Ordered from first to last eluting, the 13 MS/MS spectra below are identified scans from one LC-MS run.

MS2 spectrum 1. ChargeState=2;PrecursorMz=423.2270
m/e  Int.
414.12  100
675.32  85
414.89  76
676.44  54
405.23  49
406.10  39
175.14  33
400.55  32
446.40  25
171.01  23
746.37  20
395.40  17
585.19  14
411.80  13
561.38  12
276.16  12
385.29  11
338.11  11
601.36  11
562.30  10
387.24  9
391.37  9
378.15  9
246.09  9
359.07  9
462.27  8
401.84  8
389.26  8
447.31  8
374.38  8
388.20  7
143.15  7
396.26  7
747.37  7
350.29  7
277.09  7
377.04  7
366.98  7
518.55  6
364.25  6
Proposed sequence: VANDGLTR
Confidence: high
Ion assignments:
- 143.15: a2+
- 171.01: b2+
- 175.14: y1+
- 276.16: y2+
- 338.11: y6++
- 389.26: y3+
- 414.12: p-H2O++
- 446.40: y4+
- 447.31: y4+ 13C
- 561.38: y5+
- 675.32: y6+
- 746.37: y7+
- 747.37: y7+ 13C

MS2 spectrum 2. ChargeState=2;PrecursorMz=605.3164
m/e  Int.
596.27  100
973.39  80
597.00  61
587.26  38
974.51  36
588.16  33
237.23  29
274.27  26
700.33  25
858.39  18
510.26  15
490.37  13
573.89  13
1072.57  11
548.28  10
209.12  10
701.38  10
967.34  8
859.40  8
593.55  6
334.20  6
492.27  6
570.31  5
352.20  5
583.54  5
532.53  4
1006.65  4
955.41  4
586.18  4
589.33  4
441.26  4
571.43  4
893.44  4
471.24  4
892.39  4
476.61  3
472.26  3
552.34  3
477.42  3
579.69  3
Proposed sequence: HVDGTPATINGK
Confidence: high
Ion assignments:
- 209.12: a2+
- 237.23: b2+
- 334.20: b3-H2O+
- 352.20: b3+
- 492.27: b5-H2O+
- 510.26: b5+
- 586.18: y6-NH3+
- 596.27: p-H2O++
- 700.33: y7+
- 701.38: y7+ 13C
- 858.39: y9+
- 859.40: y9+ 13C
- 892.39: b9+
- 955.41: y10-H2O+
- 973.39: y10+
- 974.51: y10+ 13C
- 1006.65: b10+
- 1072.57: y11+

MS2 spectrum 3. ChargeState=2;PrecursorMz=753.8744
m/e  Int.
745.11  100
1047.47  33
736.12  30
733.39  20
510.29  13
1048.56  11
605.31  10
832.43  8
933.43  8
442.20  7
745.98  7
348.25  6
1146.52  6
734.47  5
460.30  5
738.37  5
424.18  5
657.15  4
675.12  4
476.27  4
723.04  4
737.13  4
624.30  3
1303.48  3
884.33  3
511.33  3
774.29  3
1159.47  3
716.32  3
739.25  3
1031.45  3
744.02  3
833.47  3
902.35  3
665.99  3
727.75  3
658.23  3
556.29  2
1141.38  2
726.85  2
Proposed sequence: TGTTVNTVQEQGSGK
Confidence: high
Ion assignments:
- 348.25: y4+
- 442.20: b5-H2O+
- 460.30: b5+
- 476.27: y5+
- 556.29: b6-H2O+
- 605.31: y6+
- 624.30: y12++
- 716.32: y7-NH3+
- 733.39: y7+
- 734.47: y7+ 13C
- 745.11: p-H2O++
- 774.29: b8+
- 832.43: y8+
- 833.47: y8+ 13C
- 902.35: b9+
- 933.43: y9+
- 1031.45: b10+
- 1047.47: y10+
- 1048.56: y10+ 13C
- 1146.52: y11+
- 1159.47: b11+

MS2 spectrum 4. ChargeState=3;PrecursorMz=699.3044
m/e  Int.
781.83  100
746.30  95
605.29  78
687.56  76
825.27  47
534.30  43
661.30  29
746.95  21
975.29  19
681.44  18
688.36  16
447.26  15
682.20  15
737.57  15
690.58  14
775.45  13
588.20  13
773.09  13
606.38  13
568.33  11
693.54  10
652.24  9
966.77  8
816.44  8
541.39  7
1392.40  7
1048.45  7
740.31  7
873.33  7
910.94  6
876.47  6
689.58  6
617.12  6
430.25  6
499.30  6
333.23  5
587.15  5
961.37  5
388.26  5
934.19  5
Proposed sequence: TGADNGTSTENSGEAVASNGEK
Confidence: high
Ion assignments:
- 333.23: y3+
- 388.26: y8++
- 430.25: y4-NH3+
- 447.26: y4+
- 499.30: b6-NH3+
- 534.30: y5+
- 568.33: b12++
- 588.20: y6-NH3+ or b13-H2O++
- 605.29: y6+
- 606.38: y6+ 13C
- 617.12: b7+
- 652.24: b14-H2O++
- 661.30: b14++
- 693.54: p-H2O+++
- 737.57: b16-H2O++
- 740.31: y15++
- 746.30: b16++
- 773.09: b17-H2O++
- 775.45: y8+
- 781.83: b17++
- 816.44: b18-H2O++
- 825.27: b18++
- 873.33: b19-H2O++
- 876.47: y18++
- 910.94: b20++
- 961.37: y10+
- 966.77: b21-H2O++
- 975.29: b21++

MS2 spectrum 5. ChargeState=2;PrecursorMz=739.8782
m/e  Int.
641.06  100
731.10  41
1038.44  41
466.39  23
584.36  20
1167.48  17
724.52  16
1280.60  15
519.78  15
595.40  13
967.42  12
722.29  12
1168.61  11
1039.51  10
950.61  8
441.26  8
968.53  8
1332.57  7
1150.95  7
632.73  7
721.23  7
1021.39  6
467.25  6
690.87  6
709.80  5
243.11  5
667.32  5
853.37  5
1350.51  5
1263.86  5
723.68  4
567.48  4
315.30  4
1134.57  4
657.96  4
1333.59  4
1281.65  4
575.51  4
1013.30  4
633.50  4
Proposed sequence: VVIEANEEEYRK
Confidence: high
Ion assignments:
- 441.26: b4+
- 466.39: y3+
- 467.25: y3+ 13C
- 519.78: y8++
- 584.36: y9++
- 595.40: y4+
- 641.06: y10++
- 724.52: y5+
- 731.10: p-H2O++
- 853.37: y6+
- 967.42: y7+
- 968.53: y7+ 13C
- 1021.39: y8-NH3+
- 1038.44: y8+
- 1039.51: y8+ 13C
- 1167.48: y9+
- 1168.61: y9+ 13C
- 1280.60: y10+
- 1281.65: y10+ 13C
- 1332.57: b11+
- 1333.59: b11+ 13C

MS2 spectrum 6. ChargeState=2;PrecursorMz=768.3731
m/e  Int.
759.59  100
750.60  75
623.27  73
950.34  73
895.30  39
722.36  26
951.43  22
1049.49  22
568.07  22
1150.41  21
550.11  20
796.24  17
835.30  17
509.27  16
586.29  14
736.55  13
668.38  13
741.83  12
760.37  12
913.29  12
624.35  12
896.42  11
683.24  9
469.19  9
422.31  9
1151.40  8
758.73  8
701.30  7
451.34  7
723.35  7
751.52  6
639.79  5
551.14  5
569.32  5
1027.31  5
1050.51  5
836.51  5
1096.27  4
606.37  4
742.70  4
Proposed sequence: EAGQTVDLVNSM[+15.9949]QK
Confidence: high
Ion assignments:
- 422.31: y3+
- 469.19: b5-H2O+
- 509.27: y4+
- 568.07: b6-H2O+
- 569.32: b6-NH3+
- 586.29: b6+
- 606.37: y5-NH3+
- 623.27: y5+
- 624.35: y5+ 13C
- 639.79: y11++
- 668.38: y12++
- 683.24: b7-H2O+
- 701.30: b7+
- 722.36: y6+
- 723.35: y6+ 13C
- 759.59: p-H2O++
- 796.24: b8-H2O+
- 835.30: y7+
- 895.30: b9-H2O+
- 913.29: b9+
- 950.34: y8+
- 951.43: y8+ 13C
- 1027.31: b10+
- 1049.49: y9+
- 1050.51: y9+ 13C
- 1150.41: y10+
- 1151.40: y10+ 13C

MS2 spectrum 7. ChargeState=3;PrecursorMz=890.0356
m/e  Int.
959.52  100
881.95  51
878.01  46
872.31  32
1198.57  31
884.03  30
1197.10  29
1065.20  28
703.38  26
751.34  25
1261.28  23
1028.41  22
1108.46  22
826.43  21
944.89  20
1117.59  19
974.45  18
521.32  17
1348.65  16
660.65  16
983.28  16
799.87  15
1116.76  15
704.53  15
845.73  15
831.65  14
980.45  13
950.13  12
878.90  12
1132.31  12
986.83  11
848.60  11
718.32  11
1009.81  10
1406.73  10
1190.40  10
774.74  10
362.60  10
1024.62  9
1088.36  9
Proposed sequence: AM[+15.9949]ELLEEQGDTDYENYTENMEK
Confidence: fairly high
Ion assignments:
- 521.32: y4+
- 703.38: b6+
- 704.53: b6+ 13C
- 718.32: y11++
- 751.34: y6+
- 826.43: y13++
- 878.01: b15++
- 884.03: p-H2O+++
- 959.52: b16++
- 974.45: y16-H2O++
- 983.28: y16++
- 1009.81: b17++
- 1028.41: y8+
- 1197.10: b20++
- 1348.65: b12+

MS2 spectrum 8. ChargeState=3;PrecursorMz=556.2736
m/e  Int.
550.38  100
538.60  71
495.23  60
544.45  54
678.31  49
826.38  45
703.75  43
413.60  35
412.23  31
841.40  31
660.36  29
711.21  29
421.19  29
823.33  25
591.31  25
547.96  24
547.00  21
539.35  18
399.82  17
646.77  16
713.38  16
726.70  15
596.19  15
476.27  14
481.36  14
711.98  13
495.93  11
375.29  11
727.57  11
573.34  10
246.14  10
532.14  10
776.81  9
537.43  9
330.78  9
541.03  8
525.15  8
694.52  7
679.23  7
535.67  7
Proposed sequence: LHDLYALYSDTEAR
Confidence: high
Ion assignments:
- 246.14: y2+
- 375.29: y3+
- 413.60: b7++
- 421.19: y7++
- 476.27: y4+
- 495.23: b8++
- 538.60: b9++
- 550.38: p-H2O+++
- 573.34: y5-H2O+
- 591.31: y5+
- 596.19: b10++
- 646.77: b11++
- 660.36: y6-H2O+
- 678.31: y6+
- 679.23: y6+ 13C
- 711.21: b12++
- 713.38: b6+
- 823.33: y7-H2O+
- 826.38: b7+
- 841.40: y7+

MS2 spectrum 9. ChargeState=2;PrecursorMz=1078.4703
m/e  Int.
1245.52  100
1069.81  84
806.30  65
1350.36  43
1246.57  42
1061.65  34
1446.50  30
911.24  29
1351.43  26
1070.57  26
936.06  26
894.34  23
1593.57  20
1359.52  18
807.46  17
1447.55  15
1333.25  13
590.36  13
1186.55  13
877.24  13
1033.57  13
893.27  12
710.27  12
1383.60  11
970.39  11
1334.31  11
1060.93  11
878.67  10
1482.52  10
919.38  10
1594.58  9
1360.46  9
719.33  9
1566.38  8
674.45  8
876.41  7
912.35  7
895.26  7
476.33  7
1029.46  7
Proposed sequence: VWNYFSNPDNISENDADR
Confidence: high
Ion assignments:
- 476.33: y4+
- 590.36: y5+
- 710.27: b5+
- 719.33: y6+
- 806.30: y7+
- 807.46: y7+ 13C
- 893.27: b7-H2O+
- 894.34: b7-NH3+
- 895.26: b7-NH3+ 13C
- 911.24: b7+
- 912.35: b7+ 13C
- 919.38: y8+
- 936.06: y16++
- 1033.57: y9+
- 1069.81: p-H2O++
- 1245.52: y11+
- 1246.57: y11+ 13C
- 1350.36: b11+
- 1351.43: b11+ 13C
- 1359.52: y12+
- 1360.46: y12+ 13C
- 1446.50: y13+
- 1447.55: y13+ 13C
- 1593.57: y14+
- 1594.58: y14+ 13C

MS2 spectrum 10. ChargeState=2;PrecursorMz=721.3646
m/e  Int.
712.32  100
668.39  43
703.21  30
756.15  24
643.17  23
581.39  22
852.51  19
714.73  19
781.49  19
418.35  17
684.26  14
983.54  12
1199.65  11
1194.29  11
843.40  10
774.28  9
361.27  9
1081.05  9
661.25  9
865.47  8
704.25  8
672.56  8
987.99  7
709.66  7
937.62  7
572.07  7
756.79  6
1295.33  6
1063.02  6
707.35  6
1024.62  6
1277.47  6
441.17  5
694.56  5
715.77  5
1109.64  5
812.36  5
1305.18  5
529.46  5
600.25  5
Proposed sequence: ELTDMALSYGLTK
Confidence: high
Ion assignments:
- 361.27: y3+
- 418.35: y4+
- 441.17: b4-H2O+
- 581.39: y5+
- 600.25: y11++
- 643.17: b6-H2O+
- 661.25: b6+
- 668.39: y6+
- 712.32: p-H2O++
- 774.28: b7+
- 781.49: y7+
- 843.40: b8-H2O+
- 852.51: y8+
- 983.54: y9+
- 1024.62: b9+
- 1199.65: y11+

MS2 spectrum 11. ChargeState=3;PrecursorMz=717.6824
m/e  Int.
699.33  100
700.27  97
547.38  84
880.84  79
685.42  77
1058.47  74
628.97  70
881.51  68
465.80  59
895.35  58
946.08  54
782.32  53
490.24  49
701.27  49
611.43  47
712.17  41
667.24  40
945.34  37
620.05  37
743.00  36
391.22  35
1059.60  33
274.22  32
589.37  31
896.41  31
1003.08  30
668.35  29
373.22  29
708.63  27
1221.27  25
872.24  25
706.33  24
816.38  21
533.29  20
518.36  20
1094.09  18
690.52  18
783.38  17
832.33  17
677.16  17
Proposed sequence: ATGKPFDVNYYLDYLEDK
Confidence: high
Ion assignments:
- 373.22: y3-H2O+
- 391.22: y3+
- 465.80: b9++
- 547.38: b10++
- 611.43: y9++
- 628.97: b11++
- 667.24: y5+
- 685.42: b12++
- 699.33: b7-H2O+
- 743.00: b13++
- 782.32: y6+
- 783.38: y6+ 13C
- 816.38: b8+
- 880.84: b15++
- 895.35: y7+
- 896.41: y7+ 13C
- 945.34: b16++
- 1003.08: b17++
- 1058.47: y8+
- 1059.60: y8+ 13C

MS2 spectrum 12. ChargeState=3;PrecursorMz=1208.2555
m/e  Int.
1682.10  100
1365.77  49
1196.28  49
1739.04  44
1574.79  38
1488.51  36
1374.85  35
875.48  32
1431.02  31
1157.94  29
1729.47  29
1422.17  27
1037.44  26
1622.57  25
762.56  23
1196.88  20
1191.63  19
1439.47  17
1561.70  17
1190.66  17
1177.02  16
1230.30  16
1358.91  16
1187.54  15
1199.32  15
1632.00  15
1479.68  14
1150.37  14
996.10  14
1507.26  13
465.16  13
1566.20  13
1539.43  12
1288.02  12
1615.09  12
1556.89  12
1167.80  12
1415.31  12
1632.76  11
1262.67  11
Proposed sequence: DIATEVFGTDDPEEIGKYFADYGTILDTANTLK
Confidence: fairly high
Ion assignments:
- 762.56: y7+
- 875.48: y8+
- 996.10: y18++
- 1157.94: b21++
- 1230.30: y22++ or b22-H2O++
- 1288.02: y23++
- 1365.77: b25-H2O++
- 1374.85: b25++
- 1415.31: y26-H2O++
- 1422.17: b26-H2O++
- 1431.02: b26++
- 1479.68: b27-H2O++
- 1488.51: b27++
- 1539.43: b28++
- 1566.20: b29-NH3++ or b29-H2O++
- 1574.79: b29++
- 1632.00: b30++
- 1682.10: b31++
- 1739.04: b32++

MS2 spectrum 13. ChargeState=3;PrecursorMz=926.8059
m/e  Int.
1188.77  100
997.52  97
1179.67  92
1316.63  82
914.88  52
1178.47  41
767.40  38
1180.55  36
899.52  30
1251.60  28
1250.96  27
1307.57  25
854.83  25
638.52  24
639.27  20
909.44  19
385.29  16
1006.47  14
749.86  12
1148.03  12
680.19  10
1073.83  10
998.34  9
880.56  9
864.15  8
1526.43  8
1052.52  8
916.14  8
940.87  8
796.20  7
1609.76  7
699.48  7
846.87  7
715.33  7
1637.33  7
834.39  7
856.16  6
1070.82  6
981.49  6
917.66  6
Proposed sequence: ESGEPDPTVIAELTSSLATIENTYLK
Confidence: fairly high
Ion assignments:
- 385.29: b4-H2O+
- 638.52: y5+
- 767.40: y6+
- 864.15: b17++
- 880.56: y7+
- 899.52: b18++
- 981.49: y8+
- 997.52: b20-H2O++ or a10+
- 1006.47: b20++
- 1052.52: y9+
- 1073.83: y20-H2O++
- 1178.47: b23++
- 1179.67: y22-H2O++
- 1188.77: y22++
- 1307.57: b25-H2O++
- 1316.63: b25++

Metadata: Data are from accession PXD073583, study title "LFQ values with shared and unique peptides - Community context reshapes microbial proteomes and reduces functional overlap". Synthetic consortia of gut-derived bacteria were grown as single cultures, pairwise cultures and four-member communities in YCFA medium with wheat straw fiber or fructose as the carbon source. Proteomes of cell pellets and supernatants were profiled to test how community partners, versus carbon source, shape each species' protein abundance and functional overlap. Cell pellets sonicated, proteins separated by SDS-PAGE with in-gel digestion, or S-Trap plus basic pH reversed-phase fractionation for pairwise pellets; supernatants enriched with StrataClean beads then gel. C18 nanoLC, CID data-dependent MS/MS on LTQ Orbitrap, Velos Pro or Elite. Experimental condition: medium: YCFA medium. Cleavage enzyme: trypsin. MS2 fragmentation method: CID. MS2 resolution: low (0.5 m/z tolerance).